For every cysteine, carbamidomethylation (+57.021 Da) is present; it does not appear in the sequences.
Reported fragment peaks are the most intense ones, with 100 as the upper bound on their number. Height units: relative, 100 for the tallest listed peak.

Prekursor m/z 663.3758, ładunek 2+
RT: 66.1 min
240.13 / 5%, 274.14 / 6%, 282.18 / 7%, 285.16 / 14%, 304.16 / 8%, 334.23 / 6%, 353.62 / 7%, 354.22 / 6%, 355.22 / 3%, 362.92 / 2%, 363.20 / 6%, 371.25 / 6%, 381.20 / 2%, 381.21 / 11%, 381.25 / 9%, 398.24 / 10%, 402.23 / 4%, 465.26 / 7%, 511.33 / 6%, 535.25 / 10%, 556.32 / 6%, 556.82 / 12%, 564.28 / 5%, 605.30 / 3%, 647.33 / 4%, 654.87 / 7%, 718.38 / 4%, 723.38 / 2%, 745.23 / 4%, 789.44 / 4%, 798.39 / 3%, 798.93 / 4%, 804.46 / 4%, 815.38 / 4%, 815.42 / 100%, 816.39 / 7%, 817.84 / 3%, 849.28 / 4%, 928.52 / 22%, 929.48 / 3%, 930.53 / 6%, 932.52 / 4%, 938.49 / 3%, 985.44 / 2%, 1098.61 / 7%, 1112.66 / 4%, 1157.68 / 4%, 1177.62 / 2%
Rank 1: INGILPAITEER
Match confidence: firm
Formula: C58H100N16O19; Bond coverage: 7 of 11; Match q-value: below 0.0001; Source protein: DNA mismatch repair protein MutS2 (SAMN05444388_11072, A0A1M5SPA9); Protein positions: 290-301; Taxon: Flavobacterium johnsoniae; Neutral mass: 1324.737 Da; Stretches of unproven order: I1-N2, I8-E10, E11-R12
Ion assignments: 815.42: y7; 928.52: y8; 285.16: b3; 381.21: b4-NH3; 398.24: b4; 381.25: int GILP; 304.16: y2; 282.18: int LPA; 654.87: prec-NH3 2+; 1098.61: y10; 511.33: b5; 647.33: y5; 718.38: y6; 798.39: y7-NH3

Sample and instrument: The biological source of the sample is Flavobacterium johnsoniae. Experimental condition: medium: CYE medium. Proteins were digested with trypsin. Note that the instrument was timsTOF Pro.